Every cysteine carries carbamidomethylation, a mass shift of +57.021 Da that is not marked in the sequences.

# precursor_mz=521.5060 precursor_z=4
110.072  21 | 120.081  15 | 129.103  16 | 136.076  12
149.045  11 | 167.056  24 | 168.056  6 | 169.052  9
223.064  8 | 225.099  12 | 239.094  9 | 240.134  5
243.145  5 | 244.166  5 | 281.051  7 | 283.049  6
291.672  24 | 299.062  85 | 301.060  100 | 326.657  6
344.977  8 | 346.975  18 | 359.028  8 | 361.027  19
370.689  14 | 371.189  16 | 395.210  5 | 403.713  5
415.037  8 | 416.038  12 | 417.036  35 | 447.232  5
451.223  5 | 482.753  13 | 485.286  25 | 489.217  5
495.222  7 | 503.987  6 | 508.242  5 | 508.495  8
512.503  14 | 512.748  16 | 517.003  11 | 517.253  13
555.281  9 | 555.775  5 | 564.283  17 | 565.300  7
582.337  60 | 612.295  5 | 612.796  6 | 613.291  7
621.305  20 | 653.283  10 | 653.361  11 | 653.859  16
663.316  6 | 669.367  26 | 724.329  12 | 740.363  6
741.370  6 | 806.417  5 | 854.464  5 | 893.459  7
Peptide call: QPNKSDATNYASHSPPVNR - 99%
Modified residues: none | Chemical formula: C87H135N29O31 | Calculated monoisotopic mass: 2081.9879 Da | Precursor mass error: +3.4 ppm | Share of listed intensity explained: 35% | Bonds covered: 8 of 18 | Protein: AMSH-like protease (STAMBPL1, Q96FJ0) | Location: 229-247 | Organism: Homo sapiens
Fragment annotation: 485.29 = y4; 243.15 = y4 2+; 582.34 = y5; 291.67 = y5 2+; 669.37 = y6; 403.71 = y7 2+; 893.46 = y8; 447.23 = y8 2+; 482.75 = y9 2+; 564.28 = y10 2+; 621.31 = y11 2+; 555.78 = y10-NH3 2+; 612.30 = y11-H2O 2+; 612.80 = y11-NH3 2+; 663.32 = y12-NH3 2+; 653.28 = b6-NH3; 326.66 = b6-H2O 2+; 724.33 = b7-NH3; 517.00 = parent-H2O 4+; 517.25 = parent-NH3 4+; 613.29 = PNKSDA internal; 110.07 = imm H; 136.08 = imm Y

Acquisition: Taxonomy: Homo sapiens. The method of fragmentation was HCD.